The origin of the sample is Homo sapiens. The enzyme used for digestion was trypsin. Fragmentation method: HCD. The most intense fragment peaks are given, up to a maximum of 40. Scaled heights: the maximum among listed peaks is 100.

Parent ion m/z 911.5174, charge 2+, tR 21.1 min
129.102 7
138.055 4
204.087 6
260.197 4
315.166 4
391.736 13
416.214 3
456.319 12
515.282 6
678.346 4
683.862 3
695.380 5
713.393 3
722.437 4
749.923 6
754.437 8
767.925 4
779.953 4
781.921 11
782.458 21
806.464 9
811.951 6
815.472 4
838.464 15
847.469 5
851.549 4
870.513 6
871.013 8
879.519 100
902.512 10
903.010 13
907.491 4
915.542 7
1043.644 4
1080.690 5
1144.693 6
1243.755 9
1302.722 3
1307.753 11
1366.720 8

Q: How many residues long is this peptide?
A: 16 residues in total.

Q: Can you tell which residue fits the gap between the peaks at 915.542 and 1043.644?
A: The step is 128.102; lysine (K) has residue mass 128.095 and matches it.

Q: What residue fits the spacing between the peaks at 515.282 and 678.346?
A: gap=163.064; residue=tyrosine (Y); residue mass=163.063

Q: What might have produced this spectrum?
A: AKDTVYTKGRVM[Oxidation]PVLK (98%)

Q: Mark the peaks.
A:
- 129.102: y1-H2O
- 260.197: y2
- 315.166: b3
- 416.214: b4
- 456.319: y4
- 515.282: b5
- 678.346: b6
- 683.862: b12(2+)
- 722.437: y13-CH4SO(2+)
- 754.437: y13(2+)
- 779.953: y14-CH4SO(2+)
- 781.921: b14(2+)
- 811.951: y14(2+)
- 838.464: b15(2+)
- 851.549: y8-CH4SO
- 879.519: prec-CH4SO(2+)
- 902.512: prec-H2O(2+)
- 903.010: prec-NH3(2+)
- 907.491: b8
- 915.542: y8
- 1043.644: y9
- 1080.690: y10-CH4SO
- 1144.693: y10
- 1243.755: y11-CH4SO
- 1302.722: b12-CH4SO
- 1307.753: y11
- 1366.720: b12

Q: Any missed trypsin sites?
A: 3 skipped, after K2, K8 and R10.

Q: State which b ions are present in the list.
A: b3, b4, b5, b6, b8, b12, b14 and b15.

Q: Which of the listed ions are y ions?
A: y2, y4, y8, y9, y10, y11, y13 and y14.

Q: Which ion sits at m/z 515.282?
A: m/z 515.282, ion b5, the first 5 residues (AKDTV), charge 1+.